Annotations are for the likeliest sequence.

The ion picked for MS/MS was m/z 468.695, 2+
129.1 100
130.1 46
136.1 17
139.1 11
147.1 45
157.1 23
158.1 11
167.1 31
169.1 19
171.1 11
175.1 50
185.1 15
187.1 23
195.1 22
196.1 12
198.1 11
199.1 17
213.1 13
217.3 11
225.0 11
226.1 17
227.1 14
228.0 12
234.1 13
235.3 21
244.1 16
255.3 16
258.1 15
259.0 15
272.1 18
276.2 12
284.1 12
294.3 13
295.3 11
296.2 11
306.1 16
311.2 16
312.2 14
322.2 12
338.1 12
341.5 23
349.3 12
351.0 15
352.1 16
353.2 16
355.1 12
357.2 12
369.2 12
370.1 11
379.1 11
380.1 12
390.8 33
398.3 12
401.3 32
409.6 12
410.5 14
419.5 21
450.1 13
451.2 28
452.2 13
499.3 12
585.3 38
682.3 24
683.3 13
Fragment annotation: 129.1 is a2, 175.1 is y1, 585.3 is y5-H3PO4, 390.8 is y6++, 401.3 is y3, 682.3 is y6-H3PO4, 157.1 is b2, 226.1 is a3, 369.2 is b4, 139.1 is b2-H2O
Peptide candidates:
* GVPDS[Phospho]PER: almost certain
Chemical formula: C35H58N11O17P; Calculated monoisotopic mass: 935.3750 Da; Bonds covered: 4 of 7; Protein match: Glutamate decarboxylase 1 (Gad1, P48318); Location: 523-530; Organism: Mus musculus; Neutral mass: 935.375 Da; Stretches of unproven order: G1-V2, P3-D4, P6-E7

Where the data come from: The origin of the sample is Mus musculus. Note that the instrument was Orbitrap Fusion Lumos. MS2 resolution: low (0.5 m/z tolerance).